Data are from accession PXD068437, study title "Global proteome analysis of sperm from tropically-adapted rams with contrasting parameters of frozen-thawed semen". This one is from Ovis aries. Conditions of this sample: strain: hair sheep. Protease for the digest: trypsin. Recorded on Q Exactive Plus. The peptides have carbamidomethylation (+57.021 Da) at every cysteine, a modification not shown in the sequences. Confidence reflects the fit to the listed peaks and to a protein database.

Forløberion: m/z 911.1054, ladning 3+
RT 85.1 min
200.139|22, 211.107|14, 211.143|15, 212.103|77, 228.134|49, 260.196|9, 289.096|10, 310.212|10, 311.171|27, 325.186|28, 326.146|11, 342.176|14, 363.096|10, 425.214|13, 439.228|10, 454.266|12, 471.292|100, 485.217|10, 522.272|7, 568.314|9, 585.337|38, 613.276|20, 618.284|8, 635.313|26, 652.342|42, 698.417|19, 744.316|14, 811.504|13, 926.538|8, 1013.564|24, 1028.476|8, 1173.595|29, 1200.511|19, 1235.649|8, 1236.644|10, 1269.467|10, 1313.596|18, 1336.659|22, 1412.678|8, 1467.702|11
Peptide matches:
- NLNPNVPNLCQMYCSDLLNPNLK	0.99
PTMs: only the fixed ones
Elemental formula: C116H187N33O37S3
Precursor error: +0.6 ppm
Intensity explained: 85%
Bond coverage: 14 of 22
Observed mass: 2730.294 Da
Annotated peaks: 260.20 y2, 471.29 y4, 585.34 y5, 698.42 y6, 811.50 y7, 926.54 y8, 1013.56 y9, 1173.60 y10, 1336.66 y11, 1467.70 y12, 228.13 b2, 342.18 b3, 439.23 b4, 652.34 b6, 454.27 y4-NH3, 568.31 y5-NH3, 211.11 b2-NH3, 635.31 b6-NH3, 200.14 a2, 212.10 internal NP, 289.10 internal CQ, 311.17 internal PNV, 325.19 internal LNP, 326.15 internal NPN, 363.10 internal CSD, 425.21 internal NPNV, 485.22 internal PNLC, 613.28 internal PNLCQ, 744.32 internal PNLCQM